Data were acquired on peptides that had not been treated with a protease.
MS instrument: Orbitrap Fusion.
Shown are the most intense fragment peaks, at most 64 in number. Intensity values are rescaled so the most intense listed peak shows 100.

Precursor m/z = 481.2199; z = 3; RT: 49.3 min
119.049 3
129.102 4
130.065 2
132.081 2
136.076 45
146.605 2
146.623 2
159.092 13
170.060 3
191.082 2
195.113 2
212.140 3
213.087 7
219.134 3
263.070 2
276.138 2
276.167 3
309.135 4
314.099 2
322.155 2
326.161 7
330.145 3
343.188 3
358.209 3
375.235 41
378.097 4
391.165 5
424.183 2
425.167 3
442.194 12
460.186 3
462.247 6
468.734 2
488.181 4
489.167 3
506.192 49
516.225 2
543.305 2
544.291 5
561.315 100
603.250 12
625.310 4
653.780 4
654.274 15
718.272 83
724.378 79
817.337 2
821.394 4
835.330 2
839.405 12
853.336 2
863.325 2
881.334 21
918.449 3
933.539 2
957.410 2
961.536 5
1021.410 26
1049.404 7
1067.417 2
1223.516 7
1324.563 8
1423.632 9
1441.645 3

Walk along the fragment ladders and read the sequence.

The uncharged mass of the precursor at m/z 481.2199 (3+) is 1440.638 Da.

y-ion ladder, read starting at the C-terminus, from H2O plus a proton (19.018):
y2 219.134: +200.116 = a mass that would fit L/I + S, or T + V
y3 375.235: +156.101 = R
y4 561.315: +186.080 = W
y5 724.378: +163.063 = Y
y6 839.405: +115.027 = D
Intact peptide (MH+) less the final y ion: 602.24 = an open gap

For the b series, read from the N-terminus and start from a proton (1.007):
b2 276.138: +275.131 = a mass that would fit F + Q, or K + M(+15.99)
b3 391.165: +115.027 = D
b4 506.192: +115.027 = D
b5 603.250: +97.058 = P
b6 718.272: +115.022 = D
b7 881.334: +163.062 = Y
b8 1067.417: +186.083 = W
b9 1223.516: +156.099 = R
b10 1324.563: +101.047 = T
From the last b ion to the whole peptide (MH+, less water): 99.07 = V

That gives <gap 275.131>DDPDYWRTV; these steps do not settle the rest.

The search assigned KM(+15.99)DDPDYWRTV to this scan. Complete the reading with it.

The gap of 275.131 is KM(+15.99), calculated 275.130.
Total: 1440.634 Da calculated, 1440.638 Da from the precursor.

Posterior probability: 99%
Annotated peaks: 219.134 (y2); 375.235 (y3); 561.315 (y4); 724.378 (y5); 839.405 (y6); 468.734 (y7(2+)); 276.138 (b2); 391.165 (b3); 506.192 (b4); 603.250 (b5); 718.272 (b6); 881.334 (b7); 1067.417 (b8); 1223.516 (b9); 1324.563 (b10); 358.209 (y3-NH3); 543.305 (y4-H2O); 544.291 (y4-NH3); 821.394 (y6-H2O); 918.449 (y7-H2O); 212.140 (b2-CH4SO); 442.194 (b4-CH4SO); 488.181 (b4-H2O); 489.167 (b4-NH3); 817.337 (b7-CH4SO); 863.325 (b7-H2O); 1049.404 (b8-H2O); 653.780 (b10-H2O(2+)); 654.274 (b10-NH3(2+)); 853.336 (a7); 1441.645 (prec); 213.087 (int. DP); 263.070 (int. M(+15.99)D); 343.188 (int. WR); 378.097 (int. M(+15.99)DD); 136.076 (immonium Y); 159.092 (immonium W)